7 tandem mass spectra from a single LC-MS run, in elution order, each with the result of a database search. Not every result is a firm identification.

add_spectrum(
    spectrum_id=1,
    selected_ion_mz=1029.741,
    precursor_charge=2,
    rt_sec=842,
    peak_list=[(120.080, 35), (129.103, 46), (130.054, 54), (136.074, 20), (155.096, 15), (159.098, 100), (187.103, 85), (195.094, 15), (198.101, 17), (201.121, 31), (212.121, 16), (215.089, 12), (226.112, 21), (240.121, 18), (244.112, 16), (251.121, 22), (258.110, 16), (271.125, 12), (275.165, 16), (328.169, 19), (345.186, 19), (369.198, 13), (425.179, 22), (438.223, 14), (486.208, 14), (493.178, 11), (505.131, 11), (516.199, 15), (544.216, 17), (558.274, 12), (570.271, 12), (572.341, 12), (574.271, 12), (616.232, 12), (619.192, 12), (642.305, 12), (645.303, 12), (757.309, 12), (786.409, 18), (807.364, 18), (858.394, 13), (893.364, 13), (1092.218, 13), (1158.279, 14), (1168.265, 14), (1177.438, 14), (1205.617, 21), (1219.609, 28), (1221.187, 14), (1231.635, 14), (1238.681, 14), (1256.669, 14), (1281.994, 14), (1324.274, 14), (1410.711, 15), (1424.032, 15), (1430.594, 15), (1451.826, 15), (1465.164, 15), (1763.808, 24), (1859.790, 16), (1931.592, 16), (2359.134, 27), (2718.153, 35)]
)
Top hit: no reliable match
Observed mass: 2057.467 Da

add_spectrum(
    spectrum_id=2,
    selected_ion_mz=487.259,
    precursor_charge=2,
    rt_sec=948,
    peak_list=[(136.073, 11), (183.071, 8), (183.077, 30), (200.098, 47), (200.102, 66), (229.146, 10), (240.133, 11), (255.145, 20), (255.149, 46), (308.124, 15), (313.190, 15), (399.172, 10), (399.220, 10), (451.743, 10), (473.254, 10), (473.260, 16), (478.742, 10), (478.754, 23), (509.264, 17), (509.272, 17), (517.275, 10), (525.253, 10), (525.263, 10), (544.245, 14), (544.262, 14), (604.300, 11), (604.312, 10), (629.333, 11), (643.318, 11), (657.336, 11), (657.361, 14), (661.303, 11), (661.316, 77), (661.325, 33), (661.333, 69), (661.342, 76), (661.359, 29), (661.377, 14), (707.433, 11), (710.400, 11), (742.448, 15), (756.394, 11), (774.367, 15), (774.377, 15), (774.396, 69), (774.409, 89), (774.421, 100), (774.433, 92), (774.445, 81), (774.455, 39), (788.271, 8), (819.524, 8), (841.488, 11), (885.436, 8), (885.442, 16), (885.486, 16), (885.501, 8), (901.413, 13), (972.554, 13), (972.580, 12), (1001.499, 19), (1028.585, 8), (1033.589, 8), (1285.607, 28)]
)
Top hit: AQIGSYVHV, very high
From protein: Dynactin subunit 5 (DCTN5, Q9BTE1); Observed mass: 972.503 Da
Ions assigned: 774.409 y7, 661.333 y6, 200.102 b2, 183.077 b2-17, 255.145 y2, 885.442 y8-17, 313.190 b3, 308.124 int. GSY, 136.073 imm(Y), 643.318 y6-18, 756.394 y7-18, 604.312 y5, 517.275 y4, 478.742 p-17(2+), 451.743 y8(2+)

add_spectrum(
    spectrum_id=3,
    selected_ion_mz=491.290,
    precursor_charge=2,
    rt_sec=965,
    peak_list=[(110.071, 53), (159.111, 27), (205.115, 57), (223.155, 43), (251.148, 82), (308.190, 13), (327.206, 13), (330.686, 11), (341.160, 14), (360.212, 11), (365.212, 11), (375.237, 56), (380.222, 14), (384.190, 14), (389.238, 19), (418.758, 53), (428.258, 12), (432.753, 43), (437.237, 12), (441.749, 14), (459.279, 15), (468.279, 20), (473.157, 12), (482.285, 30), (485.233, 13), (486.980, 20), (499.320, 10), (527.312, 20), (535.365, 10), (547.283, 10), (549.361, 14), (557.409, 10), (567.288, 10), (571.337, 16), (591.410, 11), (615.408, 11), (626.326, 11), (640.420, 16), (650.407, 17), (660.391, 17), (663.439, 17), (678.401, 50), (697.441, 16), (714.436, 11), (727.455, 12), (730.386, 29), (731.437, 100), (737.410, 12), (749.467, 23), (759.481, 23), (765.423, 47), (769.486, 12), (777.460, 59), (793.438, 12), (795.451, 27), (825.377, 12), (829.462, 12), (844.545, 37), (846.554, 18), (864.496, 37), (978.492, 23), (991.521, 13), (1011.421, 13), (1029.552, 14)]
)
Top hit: HLKLGEVSV, high
From protein: Nuclear autoantigenic sperm protein (NASP, P49321); Observed mass: 980.565 Da
Ions assigned: 731.437 y7, 251.148 b2, 777.460 b7, 205.115 y2, 110.071 imm(H), 678.401 b6, 432.753 b8(2+), 223.155 a2, 864.496 b8, 844.545 y8, 482.285 p-18(2+), 759.481 b7-18, 749.467 a7, 389.238 b7(2+), 660.391 b6-18, 650.407 a6, 549.361 b5, 380.222 b7-18(2+), 428.258 int. KLGE, 714.436 y7-17, 330.686 b6-18(2+)

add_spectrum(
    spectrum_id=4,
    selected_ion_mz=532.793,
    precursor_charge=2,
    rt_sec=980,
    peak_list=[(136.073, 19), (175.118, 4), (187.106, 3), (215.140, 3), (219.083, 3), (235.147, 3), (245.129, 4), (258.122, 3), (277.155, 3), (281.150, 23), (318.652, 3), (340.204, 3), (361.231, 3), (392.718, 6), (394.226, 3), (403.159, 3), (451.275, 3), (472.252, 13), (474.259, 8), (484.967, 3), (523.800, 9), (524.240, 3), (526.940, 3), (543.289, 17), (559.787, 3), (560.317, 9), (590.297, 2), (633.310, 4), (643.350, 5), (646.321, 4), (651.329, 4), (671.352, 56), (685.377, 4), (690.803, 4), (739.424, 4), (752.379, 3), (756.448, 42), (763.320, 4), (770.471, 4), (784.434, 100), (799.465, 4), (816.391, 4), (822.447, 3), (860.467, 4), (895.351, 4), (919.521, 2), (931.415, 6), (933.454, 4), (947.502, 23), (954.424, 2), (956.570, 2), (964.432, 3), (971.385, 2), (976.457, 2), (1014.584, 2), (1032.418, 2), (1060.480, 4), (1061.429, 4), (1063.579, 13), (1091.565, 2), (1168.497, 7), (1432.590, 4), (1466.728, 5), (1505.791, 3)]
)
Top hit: RLSDAQIYV, moderate
Observed mass: 1063.571 Da
Ions assigned: 784.434 b7, 671.352 b6, 756.448 a7, 281.150 y2, 947.502 b8, 136.073 imm(Y), 543.289 b5, 472.252 b4, 523.800 p-18(2+), 474.259 b8(2+), 392.718 b7(2+), 643.350 a6, 394.226 y3, 340.204 b3-17, 277.155 int. IY

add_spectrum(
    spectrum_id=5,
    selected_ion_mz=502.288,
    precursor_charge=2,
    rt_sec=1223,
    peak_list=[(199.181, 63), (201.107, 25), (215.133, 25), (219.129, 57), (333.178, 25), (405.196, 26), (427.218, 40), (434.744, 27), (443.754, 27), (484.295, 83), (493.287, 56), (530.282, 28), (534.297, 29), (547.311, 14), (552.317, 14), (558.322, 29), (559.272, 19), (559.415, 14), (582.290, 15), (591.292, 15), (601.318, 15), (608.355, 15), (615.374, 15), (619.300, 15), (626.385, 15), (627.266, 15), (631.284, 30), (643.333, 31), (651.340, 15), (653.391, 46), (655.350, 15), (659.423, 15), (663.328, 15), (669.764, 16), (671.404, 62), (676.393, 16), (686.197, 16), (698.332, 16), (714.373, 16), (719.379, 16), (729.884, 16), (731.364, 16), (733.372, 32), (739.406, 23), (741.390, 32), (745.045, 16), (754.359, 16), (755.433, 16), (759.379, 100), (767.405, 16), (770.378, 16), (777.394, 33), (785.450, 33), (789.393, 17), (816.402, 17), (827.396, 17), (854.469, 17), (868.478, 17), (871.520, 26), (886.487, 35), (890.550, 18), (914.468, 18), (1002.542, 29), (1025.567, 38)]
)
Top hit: ILTETINTV, high
From protein: General vesicular transport factor p115 (USO1, O60763); Observed mass: 1002.561 Da
Ions assigned: 759.379 y7-18, 199.181 a2, 671.404 b6, 219.129 y2, 493.287 p-18(2+), 653.391 b6-18, 886.487 b8, 785.450 b7, 777.394 y7, 558.322 b5, 530.282 y5-17, 333.178 y3, 868.478 b8-18, 767.405 b7-18, 547.311 y5

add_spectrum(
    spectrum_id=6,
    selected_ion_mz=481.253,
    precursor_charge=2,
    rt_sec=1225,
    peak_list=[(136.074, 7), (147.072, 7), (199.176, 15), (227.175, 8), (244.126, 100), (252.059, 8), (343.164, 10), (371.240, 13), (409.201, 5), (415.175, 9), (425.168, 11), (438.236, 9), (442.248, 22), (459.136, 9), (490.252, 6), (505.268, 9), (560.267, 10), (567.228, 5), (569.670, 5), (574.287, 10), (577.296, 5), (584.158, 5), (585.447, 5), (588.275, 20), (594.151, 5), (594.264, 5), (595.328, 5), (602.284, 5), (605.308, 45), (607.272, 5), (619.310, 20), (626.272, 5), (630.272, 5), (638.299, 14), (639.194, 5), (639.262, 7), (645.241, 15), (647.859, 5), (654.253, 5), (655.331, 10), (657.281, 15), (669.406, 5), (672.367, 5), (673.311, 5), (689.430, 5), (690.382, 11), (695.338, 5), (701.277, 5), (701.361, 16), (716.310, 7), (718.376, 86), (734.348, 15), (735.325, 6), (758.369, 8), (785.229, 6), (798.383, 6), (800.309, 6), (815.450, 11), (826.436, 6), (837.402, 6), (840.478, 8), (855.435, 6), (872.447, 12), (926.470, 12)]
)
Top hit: LLYDNVPGA, high
From protein: Nuclear body protein SP140 (SP140, Q13342); Observed mass: 960.491 Da
Ions assigned: 244.126 y3, 718.376 b6, 619.310 b5, 701.361 b6-17, 199.176 a2, 872.447 b8, 815.450 b7, 690.382 a6, 505.268 b4, 227.175 b2, 147.072 y2, 136.074 imm(Y), 735.325 y7, 855.435 b8-17, 798.383 b7-17, 602.284 b5-17

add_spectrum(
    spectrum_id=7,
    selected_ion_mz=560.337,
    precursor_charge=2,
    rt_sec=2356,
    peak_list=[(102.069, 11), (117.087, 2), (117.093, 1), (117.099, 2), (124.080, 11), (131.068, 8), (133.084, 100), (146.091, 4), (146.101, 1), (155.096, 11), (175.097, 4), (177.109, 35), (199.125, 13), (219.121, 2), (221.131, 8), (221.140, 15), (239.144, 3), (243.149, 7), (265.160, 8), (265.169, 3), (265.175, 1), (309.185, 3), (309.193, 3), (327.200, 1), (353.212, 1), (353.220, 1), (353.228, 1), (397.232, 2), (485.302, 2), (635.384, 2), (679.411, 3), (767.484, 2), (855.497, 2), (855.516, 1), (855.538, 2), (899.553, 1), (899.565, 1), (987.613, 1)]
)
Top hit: unknown
Observed mass: 1118.659 Da

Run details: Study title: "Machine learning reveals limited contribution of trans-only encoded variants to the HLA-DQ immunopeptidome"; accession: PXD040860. The biological material was derived from Homo sapiens. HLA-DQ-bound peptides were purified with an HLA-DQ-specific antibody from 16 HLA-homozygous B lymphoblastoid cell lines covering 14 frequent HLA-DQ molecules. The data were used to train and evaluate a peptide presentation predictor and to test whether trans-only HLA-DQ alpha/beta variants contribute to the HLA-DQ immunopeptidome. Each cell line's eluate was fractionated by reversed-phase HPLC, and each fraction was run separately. Recorded for this sample: run type: fraction series; strain: IHW09093; material: HLA-homozygous B lymphoblastoid cells; medium: RPMI with 15% fetal bovine serum and sodium pyruvate; extract: HLA-DQ-bound peptides (SPVL3 antibody affinity eluate); fraction: RP-HPLC fraction 20. No protease was used to prepare these peptides. Mass spectrometer: TripleTOF 5600.